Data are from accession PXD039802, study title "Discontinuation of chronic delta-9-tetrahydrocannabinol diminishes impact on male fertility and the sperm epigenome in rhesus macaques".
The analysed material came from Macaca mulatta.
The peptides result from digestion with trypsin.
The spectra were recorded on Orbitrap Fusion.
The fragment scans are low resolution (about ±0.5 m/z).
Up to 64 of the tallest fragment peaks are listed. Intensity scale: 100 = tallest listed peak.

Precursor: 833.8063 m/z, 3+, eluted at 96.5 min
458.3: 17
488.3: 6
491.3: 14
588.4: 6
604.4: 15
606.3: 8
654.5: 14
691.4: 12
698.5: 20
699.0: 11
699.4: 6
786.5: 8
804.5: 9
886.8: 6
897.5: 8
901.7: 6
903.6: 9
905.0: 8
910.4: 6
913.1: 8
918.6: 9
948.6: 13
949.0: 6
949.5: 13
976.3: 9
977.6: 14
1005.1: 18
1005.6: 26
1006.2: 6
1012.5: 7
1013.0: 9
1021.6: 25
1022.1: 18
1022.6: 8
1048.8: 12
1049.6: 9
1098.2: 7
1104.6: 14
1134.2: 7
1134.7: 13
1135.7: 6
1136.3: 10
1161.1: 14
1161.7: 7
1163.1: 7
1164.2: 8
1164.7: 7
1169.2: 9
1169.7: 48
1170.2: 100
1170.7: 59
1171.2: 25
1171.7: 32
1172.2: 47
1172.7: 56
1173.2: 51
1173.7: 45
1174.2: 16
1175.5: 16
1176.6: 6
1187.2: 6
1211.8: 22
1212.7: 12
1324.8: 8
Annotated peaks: 458.3 (y(3) +PWR); 977.6 (y(5) +SK[TMTpro]); 1048.8 (y(6) +A); 1211.8 (y(7) +Y); 606.3 (y(7)++); 1324.8 (y(8) +I); 698.5 (y(9)++ +A); 905.0 (y(13)++); 948.6 (y(14)++ +S); 1005.1 (y(15)++ +L); 491.3 (b(1) +[TMTpro]-W); 604.4 (b(2) +L); 691.4 (b(3) +S); 804.5 (b(4) +I); 918.6 (b(5) +N); 488.3 (b(6)++ +G); 1104.6 (b(7) +E); 1175.5 (b(8) +A); 588.4 (b(8)++); 1021.6 (b(13)++); 1163.1 (b(15)++ +PW); 786.5 (b(4)-H2O); 1049.6 (y(6) 13C); 1176.6 (b(8) 13C); 1212.7 (y(7) 13C)
What it could be:
1) [TMTpro]-WLSINGEAIYASK[TMTpro]PWR, 0.99
Formula: C105[13C]14H181N25[15N]4O29
Monoisotopic mass: 2498.3931 Da
Cleavages seen: 13 of 15
Precursor neutral mass: 2498.397 Da